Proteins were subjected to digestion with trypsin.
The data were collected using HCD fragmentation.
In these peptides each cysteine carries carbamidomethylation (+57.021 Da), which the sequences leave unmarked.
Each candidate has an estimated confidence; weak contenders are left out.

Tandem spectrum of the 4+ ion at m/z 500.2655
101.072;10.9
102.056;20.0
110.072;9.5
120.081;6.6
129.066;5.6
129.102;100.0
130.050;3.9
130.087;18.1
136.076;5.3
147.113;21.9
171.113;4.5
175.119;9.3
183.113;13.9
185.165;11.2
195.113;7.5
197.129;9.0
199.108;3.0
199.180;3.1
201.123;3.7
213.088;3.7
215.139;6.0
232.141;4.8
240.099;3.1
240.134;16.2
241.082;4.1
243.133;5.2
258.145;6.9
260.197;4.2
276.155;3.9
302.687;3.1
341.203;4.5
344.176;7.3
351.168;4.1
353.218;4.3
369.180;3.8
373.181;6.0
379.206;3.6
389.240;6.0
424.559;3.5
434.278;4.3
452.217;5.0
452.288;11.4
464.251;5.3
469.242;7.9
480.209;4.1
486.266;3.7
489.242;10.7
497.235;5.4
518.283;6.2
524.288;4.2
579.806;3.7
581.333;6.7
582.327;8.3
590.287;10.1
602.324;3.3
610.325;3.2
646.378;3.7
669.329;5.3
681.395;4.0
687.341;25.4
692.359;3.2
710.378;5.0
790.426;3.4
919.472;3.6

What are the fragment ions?
  101.072 Imm-Q
  102.056 Imm-E
  129.102 y1-H2O
  130.087 y1-NH3
  147.113 y1
  197.129 a2
  258.145 y2-H2O
  276.155 y2
  353.218 b3
  379.206 y6-NH3++
  389.240 y3
  434.278 b4-H2O
  452.288 b4
  518.283 y4
  581.333 b5
  646.378 y5
  692.359 b6-H2O
  710.378 b6

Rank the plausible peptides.
[Gln->pyro-Glu]-QLKVEEQKEEQKELEK (0.99)

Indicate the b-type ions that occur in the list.
b3, b4, b5 and b6.

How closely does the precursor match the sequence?
Theoretical m/z 500.2652; mass error +0.6 ppm.

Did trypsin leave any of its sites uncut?
Number missed: 3, directly after K3, K8 and K12.